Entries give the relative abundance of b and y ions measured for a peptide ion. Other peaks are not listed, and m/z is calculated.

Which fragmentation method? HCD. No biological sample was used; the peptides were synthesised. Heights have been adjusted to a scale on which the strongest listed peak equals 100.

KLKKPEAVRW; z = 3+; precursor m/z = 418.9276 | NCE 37
205.10	1	y1
242.19	11	b2
361.20	4	y2
370.28	2	b3
379.20	10	y6++
443.25	9	y7++
460.27	6	y3
507.30	2	y8++
531.30	28	y4
563.84	2	y9++
660.35	21	y5
757.40	100	y6
885.49	15	y7

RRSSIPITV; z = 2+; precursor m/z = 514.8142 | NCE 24
118.09	12	y1
219.13	97	y2
300.68	22	b5++
405.75	100	b7++
429.27	66	y4
456.27	97	b8++
600.36	31	b5
810.49	20	b7

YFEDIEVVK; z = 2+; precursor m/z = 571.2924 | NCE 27
147.11	4	y1
246.18	5	y2
311.14	26	b2
345.25	4	y3
440.18	3	b3
474.29	5	y4
489.76	5	y8++
555.21	2	b4
587.38	8	y5
702.40	23	y6
797.34	1	b6
831.45	100	y7
896.40	1	b7
978.51	31	y8
995.47	1	b8